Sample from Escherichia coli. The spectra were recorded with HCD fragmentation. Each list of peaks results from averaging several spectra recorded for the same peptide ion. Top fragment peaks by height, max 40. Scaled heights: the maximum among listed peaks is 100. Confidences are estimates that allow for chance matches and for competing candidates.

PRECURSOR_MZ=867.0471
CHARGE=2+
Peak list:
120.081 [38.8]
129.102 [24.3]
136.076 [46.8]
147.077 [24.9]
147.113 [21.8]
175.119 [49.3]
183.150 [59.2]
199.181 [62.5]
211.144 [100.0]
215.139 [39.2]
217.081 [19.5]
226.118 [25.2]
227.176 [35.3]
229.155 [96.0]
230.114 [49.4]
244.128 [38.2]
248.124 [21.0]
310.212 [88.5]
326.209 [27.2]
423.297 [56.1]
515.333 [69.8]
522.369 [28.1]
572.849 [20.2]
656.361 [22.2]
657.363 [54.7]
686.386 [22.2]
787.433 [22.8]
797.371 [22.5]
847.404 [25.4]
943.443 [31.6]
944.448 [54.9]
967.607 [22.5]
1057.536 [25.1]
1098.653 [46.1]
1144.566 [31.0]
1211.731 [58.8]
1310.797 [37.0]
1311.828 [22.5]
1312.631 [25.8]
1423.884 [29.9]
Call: PLVLVLMNGRPLALVK 90%
PTMs: none | Molecular formula: C81H145N21O18S | Calculated mass: 1732.0797 Da | Share of listed intensity explained: 42% | Protein: Periplasmic beta-glucosidase (bglX, P33363) | Position in protein: 544-559
Fragment assignments:
- 147.113: y1+
- 967.607: y9+
- 1098.653: y10+
- 1211.731: y11+
- 1310.797: y12+
- 1423.884: y13+
- 211.144: b2+
- 310.212: b3+
- 423.297: b4+
- 522.369: b5+
- 129.102: y1-H2O+
- 229.155: y2-NH3+
- 183.150: a2+